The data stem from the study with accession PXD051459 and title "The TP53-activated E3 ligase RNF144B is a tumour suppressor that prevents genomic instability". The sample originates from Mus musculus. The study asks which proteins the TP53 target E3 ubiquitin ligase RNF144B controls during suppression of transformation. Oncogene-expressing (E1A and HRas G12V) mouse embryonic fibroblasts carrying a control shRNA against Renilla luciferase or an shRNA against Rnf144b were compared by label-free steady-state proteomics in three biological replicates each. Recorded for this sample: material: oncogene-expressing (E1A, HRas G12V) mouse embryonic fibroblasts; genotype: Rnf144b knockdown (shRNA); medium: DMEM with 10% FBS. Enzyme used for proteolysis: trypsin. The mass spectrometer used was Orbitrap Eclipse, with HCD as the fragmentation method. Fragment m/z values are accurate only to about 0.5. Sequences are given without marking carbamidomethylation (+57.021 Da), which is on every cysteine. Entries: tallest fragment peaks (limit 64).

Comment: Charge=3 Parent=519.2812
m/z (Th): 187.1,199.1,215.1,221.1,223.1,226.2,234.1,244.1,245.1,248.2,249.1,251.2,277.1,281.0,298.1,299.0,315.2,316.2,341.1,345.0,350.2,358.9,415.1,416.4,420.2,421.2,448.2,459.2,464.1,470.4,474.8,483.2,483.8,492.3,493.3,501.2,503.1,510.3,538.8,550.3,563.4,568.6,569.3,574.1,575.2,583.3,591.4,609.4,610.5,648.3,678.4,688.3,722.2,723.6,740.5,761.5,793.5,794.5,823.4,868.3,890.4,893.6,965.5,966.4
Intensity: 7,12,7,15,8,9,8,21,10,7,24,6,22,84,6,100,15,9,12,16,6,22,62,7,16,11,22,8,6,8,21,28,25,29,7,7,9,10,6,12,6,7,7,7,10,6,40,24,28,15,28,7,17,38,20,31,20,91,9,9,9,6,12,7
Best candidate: IHVAAVPQMDFISK (prob. 99%)
Elemental formula: C71H114N18O19S | Precursor mass error: -0.7 ppm | Share of listed intensity explained: 22% | From protein: tRNA wybutosine-synthesizing protein 5 (Tyw5, A2RSX7) | Measured neutral mass: 1554.822 Da | Residues whose order the peaks leave open: D10-I12, S13-K14
Fragment matches: {"a2": 223.1, "y2": 234.1, "b2": 251.2, "b7++": 345.0, "b3": 350.2, "y8++": 483.2, "b5": 492.3, "b5 13C": 493.3, "a6": 563.4, "y10++": 568.6, "b6": 591.4, "y5": 609.4, "b7": 688.3, "y13++": 722.2, "y6": 740.5, "y7": 868.3, "y8": 965.5, "y8 13C": 966.4}